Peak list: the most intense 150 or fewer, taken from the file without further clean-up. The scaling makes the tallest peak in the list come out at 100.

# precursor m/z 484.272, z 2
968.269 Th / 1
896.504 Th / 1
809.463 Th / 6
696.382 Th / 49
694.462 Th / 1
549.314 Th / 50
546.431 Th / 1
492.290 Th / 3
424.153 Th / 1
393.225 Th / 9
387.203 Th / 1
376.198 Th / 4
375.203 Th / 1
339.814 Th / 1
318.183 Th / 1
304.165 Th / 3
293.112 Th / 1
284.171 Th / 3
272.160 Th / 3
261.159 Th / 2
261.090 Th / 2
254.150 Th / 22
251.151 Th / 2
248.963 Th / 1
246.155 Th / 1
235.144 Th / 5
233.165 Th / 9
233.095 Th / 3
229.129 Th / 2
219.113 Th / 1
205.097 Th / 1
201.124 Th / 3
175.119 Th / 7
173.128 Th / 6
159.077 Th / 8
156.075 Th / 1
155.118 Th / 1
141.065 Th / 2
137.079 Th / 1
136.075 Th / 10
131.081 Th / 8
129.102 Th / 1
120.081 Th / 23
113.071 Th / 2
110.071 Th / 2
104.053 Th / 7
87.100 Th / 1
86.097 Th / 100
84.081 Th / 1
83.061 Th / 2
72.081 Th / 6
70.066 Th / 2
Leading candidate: ASLFGVFAR
Probability: 0.99
PTMs: none; Elemental formula: C46H70N12O11; Share of listed intensity explained: 87%; Cleavages seen: 8 of 8; From protein: Uncharacterized protein (NVIE_030160, A0A060HP71); Observed mass: 966.529 Da; Order not fixed by the main ion series: none
Peak annotations:
72.08 → imm. V
86.10 → imm. L/I
87.10 → imm. L/I+i
120.08 → imm. F
131.08 → a2
141.07 → b2-18
159.08 → b2
173.13 → internal SL-28
175.12 → y1
201.12 → internal SL
205.10 → internal FG
219.11 → internal FA
229.13 → y2-17
233.17 → internal LF-28
246.16 → y2
254.15 → b3-18
261.16 → internal LF
272.16 → b3
304.17 → internal FGV
318.18 → internal LFG
375.20 → internal GVFA
376.20 → y3-17
393.23 → y3
492.29 → y4
549.31 → y5
696.38 → y6
809.46 → y7
896.50 → y8

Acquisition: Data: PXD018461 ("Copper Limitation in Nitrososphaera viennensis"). The sample was sourced from Nitrososphaera viennensis EN76. Biomass filtered, bead-beating lysis, TRIzol protein extraction, methanol/acetone wash, in-solution Lys-C/trypsin digestion, desalting; 0.5 µg peptides on EASY-Spray C18, label-free DDA HCD on Q Exactive Plus. The sample: strain: EN76; material: cells; treatment: copper limitation (TETA chelator); time: 13 days; extract: TRIzol protein extract. The proteins had been digested by trypsin. Note that the instrument was Q Exactive Plus. Charge deconvolution was applied to those fragments whose charge was readable.